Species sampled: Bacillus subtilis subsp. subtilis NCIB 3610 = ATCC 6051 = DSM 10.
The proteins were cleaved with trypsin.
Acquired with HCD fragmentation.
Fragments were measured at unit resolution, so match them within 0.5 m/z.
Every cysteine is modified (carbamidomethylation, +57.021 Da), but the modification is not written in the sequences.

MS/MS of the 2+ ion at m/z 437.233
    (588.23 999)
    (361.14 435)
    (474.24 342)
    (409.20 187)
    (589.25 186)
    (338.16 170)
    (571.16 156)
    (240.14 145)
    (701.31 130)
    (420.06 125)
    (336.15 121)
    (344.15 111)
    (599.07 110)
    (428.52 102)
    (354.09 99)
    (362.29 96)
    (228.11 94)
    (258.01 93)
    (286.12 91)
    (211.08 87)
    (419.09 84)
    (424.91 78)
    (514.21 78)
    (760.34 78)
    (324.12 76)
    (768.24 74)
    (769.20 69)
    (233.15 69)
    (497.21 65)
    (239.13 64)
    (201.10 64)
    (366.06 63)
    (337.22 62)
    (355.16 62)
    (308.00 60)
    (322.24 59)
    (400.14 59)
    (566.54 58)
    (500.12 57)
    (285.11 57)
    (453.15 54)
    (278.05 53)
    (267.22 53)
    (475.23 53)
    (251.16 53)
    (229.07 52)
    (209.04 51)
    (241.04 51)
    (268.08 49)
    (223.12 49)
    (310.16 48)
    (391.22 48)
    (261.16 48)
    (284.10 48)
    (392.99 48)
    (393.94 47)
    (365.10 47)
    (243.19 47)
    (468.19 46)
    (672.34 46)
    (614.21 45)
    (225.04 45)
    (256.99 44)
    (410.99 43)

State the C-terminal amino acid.
Arginine (R).

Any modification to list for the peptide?
No, none to report.

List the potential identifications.
DGLNIWR 0.95

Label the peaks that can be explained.
m/z 361.14: y(2)
m/z 474.24: y(3)
m/z 588.23: y(4)
m/z 701.31: y(5)
m/z 286.12: b(3)
m/z 400.14: b(4)
m/z 344.15: y(2)-NH3
m/z 571.16: y(4)-NH3
m/z 258.01: a(3)
m/z 362.29: y(2) isotope
m/z 475.23: y(3) isotope
m/z 589.25: y(4) isotope

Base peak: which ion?
The peak at m/z 588.23 comes from y(4), that is, the last 4 residues (NIWR), charge 1+.